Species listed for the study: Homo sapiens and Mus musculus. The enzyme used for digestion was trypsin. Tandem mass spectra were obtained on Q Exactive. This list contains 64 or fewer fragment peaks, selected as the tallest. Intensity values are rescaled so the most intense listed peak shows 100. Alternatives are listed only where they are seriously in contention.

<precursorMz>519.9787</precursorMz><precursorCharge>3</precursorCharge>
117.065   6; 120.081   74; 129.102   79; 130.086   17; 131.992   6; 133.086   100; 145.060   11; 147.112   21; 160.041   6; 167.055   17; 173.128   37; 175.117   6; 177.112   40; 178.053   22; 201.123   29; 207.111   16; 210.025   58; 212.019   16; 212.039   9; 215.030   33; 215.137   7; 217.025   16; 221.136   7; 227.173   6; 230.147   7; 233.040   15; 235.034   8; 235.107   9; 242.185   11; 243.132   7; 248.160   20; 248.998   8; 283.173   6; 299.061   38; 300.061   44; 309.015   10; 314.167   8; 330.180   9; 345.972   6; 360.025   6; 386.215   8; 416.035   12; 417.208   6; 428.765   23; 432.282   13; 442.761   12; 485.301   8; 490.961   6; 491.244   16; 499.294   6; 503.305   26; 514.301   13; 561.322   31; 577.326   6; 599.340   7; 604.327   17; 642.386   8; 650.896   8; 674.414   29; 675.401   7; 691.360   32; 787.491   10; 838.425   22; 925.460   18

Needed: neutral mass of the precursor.
1556.914 Da, which is the difference m/z − 1.00728 multiplied by 3.

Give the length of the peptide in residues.
14 residues in total.

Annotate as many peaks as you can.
[(147.11, "y1"), (248.16, "y2"), (432.28, "y4"), (561.32, "y5"), (674.41, "y6"), (787.49, "y7"), (650.90, "y11 2+"), (145.06, "b2"), (642.39, "b6"), (386.22, "b7 2+"), (442.76, "b8 2+"), (599.34, "b11 2+"), (129.10, "y1-H2O"), (130.09, "y1-NH3"), (117.07, "a2"), (230.15, "a3"), (514.30, "precursor-NH3 3+")]

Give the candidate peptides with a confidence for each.
SGLKKQELLEALTK
Reliability: 99%

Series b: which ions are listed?
b2, b6, b7, b8 and b11.

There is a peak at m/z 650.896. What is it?
The peak at m/z 650.896 is the ion y11 2+, which here means the last 11 residues (KKQELLEALTK), charge 2+.

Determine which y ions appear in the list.
y1, y2, y4, y5, y6, y7 and y11.